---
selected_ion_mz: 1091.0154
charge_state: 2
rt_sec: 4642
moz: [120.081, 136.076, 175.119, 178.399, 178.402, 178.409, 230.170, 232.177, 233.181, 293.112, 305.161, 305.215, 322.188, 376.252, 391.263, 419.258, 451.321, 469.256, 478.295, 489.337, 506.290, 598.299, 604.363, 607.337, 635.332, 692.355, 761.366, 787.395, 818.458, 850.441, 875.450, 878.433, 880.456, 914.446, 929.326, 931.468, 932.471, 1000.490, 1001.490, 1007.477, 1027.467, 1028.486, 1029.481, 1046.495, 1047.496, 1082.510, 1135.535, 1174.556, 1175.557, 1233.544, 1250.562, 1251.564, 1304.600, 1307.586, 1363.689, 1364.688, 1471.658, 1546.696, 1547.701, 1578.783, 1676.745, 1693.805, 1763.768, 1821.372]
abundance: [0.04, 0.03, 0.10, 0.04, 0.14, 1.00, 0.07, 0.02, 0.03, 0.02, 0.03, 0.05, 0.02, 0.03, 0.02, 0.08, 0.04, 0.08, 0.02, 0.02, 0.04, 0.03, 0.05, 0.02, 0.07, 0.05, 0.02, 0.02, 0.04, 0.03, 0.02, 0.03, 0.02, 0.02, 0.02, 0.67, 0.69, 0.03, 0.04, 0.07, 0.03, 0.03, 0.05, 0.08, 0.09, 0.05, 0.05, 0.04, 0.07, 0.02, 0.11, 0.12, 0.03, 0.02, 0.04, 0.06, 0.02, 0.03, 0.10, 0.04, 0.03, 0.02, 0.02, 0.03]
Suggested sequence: (tmtpro)-NSEGWEQN(deam)GLYEFFR 99%
PTMs: a TMTpro tag on the N-terminus and deamidation on N8
Precursor error: +1.2 ppm
Intensity explained: 57%
From protein: Calcium homeostasis endoplasmic reticulum protein (CHERP, Q8IWX8)
Residues: 704-718
Precursor neutral mass: 2180.016 Da
Marked peaks: imm(F) at 120.08 | imm(Y) at 136.08 | y1 at 175.12 | y2-NH3 at 305.16 | whole tag at 305.22 | y2 at 322.19 | a1 at 391.26 | b1 at 419.26 | y3 at 469.26 | a2 at 478.30 | b2 at 506.29 | y4 at 598.30 | a3 at 607.34 | b3 at 635.33 | b4 at 692.36 | y5 at 761.37 | a5 at 850.44 | b5 at 878.43 | y7-NH3 at 914.45 | y7 at 931.47 | y7 13C at 932.47 | b6 at 1007.48 | y8-H2O at 1028.49 | y8 at 1046.50 | y8 13C at 1047.50 | p-NH3(2+) at 1082.51 | b7 at 1135.54 | y9 at 1174.56 | b8-NH3 at 1233.54 | b8 at 1250.56 | b8 13C at 1251.56 | b9 at 1307.59 | y11-H2O at 1471.66 | y12 at 1546.70

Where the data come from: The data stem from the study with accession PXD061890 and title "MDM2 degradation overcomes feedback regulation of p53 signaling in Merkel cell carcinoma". organism=Homo sapiens. Protease for the digest: trypsin. MS instrument: Orbitrap Fusion Lumos | fragmentation: HCD.